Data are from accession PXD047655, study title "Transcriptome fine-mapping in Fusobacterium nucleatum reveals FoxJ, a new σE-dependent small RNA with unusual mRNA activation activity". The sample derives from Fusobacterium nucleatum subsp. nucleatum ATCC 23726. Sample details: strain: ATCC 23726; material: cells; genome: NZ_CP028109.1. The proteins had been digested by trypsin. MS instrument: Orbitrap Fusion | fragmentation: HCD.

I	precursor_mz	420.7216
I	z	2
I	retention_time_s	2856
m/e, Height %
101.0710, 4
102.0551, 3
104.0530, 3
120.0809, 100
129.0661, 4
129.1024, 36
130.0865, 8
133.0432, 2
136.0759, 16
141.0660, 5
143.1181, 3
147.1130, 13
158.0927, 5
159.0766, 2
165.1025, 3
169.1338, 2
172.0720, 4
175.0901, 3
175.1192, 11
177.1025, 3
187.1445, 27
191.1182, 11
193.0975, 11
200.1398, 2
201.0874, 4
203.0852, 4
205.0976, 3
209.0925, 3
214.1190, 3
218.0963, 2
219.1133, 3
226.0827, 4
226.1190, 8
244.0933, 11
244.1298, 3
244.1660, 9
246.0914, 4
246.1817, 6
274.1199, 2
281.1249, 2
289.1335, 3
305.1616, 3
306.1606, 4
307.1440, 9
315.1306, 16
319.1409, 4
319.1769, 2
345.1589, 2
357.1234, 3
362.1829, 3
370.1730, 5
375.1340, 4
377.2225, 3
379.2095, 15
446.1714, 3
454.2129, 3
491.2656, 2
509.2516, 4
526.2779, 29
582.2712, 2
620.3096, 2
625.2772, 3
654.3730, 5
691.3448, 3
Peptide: ADKFGFR
ID confidence: high
Precursor mass error: -0.4 ppm
Matched intensity: 37%
Cleavages seen: 4 of 6
Protein's organism: Fusobacterium nucleatum
Measured neutral mass: 839.429 Da
Annotated peaks: y1 at 175.12, y3 at 379.21, y4 at 526.28, y5 at 654.37, y1-NH3 at 158.09, y2-NH3 at 305.16, y3-NH3 at 362.18, y4-NH3 at 509.25, y5-NH3++ at 319.18, a2 at 159.08, immonium F at 120.08